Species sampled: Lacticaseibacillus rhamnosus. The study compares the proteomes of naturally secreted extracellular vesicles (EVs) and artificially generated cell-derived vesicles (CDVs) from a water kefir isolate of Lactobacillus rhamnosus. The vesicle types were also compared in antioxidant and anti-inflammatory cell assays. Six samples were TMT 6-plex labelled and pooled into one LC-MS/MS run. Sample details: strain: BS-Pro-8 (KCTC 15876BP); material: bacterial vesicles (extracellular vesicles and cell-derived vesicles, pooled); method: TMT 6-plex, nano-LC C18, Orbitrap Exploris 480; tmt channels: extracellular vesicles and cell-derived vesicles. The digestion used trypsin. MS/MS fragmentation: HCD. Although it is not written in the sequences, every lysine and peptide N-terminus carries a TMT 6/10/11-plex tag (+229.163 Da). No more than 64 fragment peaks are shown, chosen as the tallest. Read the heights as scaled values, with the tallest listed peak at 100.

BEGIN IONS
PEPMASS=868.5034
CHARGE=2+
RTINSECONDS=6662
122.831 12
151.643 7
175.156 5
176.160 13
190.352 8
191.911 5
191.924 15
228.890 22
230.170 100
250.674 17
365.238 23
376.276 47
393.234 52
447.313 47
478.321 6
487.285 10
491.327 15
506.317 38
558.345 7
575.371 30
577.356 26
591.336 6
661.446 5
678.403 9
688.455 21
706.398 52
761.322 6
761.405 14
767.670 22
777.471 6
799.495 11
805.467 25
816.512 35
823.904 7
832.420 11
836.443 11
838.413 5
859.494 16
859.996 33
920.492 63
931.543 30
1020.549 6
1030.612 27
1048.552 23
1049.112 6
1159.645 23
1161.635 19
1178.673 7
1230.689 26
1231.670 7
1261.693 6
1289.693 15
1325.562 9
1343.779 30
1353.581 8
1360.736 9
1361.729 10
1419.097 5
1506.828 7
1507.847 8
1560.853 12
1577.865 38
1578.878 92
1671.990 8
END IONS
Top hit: YLAEVDQLQAK [near certain]
Modifications: only the fixed ones | Chemical formula: C73[13C]8H132N16[15N]2O23 | Monoisotopic mass: 1734.9922 Da | Share of listed intensity explained: 67% | Bond coverage: 10 of 10 | Measured neutral mass: 1734.992 Da
Peak identities: 230.170 whole tag; 365.238 a1; 376.276 y1; 393.234 b1; 447.313 y2; 478.321 a2; 506.317 b2; 558.345 y3-17; 575.371 y3; 577.356 b3; 678.403 a4; 688.455 y4; 706.398 b4; 777.471 a5; 799.495 y5-17; 805.467 b5; 816.512 y5; 859.494 parent-18(2+); 859.996 parent-17(2+); 920.492 b6; 931.543 y6; 1030.612 y7; 1048.552 b7; 1159.645 y8; 1161.635 b8; 1230.689 y9; 1261.693 a9; 1289.693 b9; 1343.779 y10; 1360.736 b10; 1361.729 b10 iso1